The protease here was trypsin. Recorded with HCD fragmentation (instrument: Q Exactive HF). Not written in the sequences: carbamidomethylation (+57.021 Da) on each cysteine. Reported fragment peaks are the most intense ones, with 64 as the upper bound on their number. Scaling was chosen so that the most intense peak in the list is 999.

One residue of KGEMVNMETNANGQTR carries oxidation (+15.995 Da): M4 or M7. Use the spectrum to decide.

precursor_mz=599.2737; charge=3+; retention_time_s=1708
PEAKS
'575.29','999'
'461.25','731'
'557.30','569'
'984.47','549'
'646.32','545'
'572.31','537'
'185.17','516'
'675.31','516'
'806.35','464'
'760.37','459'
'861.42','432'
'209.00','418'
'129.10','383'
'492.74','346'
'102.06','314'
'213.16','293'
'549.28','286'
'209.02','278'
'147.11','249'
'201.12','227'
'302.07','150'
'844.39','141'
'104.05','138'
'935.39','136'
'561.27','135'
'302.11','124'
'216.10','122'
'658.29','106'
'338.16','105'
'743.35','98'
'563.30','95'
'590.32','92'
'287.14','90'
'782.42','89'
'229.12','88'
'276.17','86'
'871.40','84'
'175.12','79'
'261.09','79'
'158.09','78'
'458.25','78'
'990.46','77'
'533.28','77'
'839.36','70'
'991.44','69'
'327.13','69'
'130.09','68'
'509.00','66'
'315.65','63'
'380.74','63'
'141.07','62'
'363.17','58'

So it is M4: KGEM(ox)VNMETNANGQTR. Ion evidence (b6++ at 338.16, b5 at 561.27 and b6 at 675.31) fits M4, not M7.

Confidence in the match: 0.99
Explained peaks: 102.06 is E immonium, 104.05 is M immonium, 158.09 is y1-NH3, 175.12 is y1, 216.10 is int(TN), 261.09 is int(ME), 276.17 is y2, 287.14 is int(TNA), 338.16 is b6++, 461.25 is y4, 533.28 is a5, 561.27 is b5, 575.29 is y5, 646.32 is y6, 658.29 is b6-NH3, 675.31 is b6, 743.35 is y7-NH3, 760.37 is y7, 806.35 is b7, 844.39 is y8-NH3, 861.42 is y8, 871.40 is b8-CH4SO, 935.39 is b8, 990.46 is y9